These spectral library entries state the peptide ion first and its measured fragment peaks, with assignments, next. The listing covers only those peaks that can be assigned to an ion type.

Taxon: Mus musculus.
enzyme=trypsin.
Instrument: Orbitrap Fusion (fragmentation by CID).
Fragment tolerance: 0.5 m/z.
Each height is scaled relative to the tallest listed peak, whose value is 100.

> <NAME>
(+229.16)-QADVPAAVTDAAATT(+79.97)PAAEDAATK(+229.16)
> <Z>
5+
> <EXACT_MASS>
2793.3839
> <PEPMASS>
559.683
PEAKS
376.3 <32.2> y1
377.2 <4.3> y1 isotope
477.2 <26.1> y2
478.4 <8.2> y2 isotope
548.3 <15.8> y3
643.4 <100.0> b4
644.3 <37.5> b4 isotope
670.3 <18.6> b12++
706.2 <25.4> b13++
712.4 <64.1> a5
811.4 <5.5> b6
$$$$
Est. probability: 95%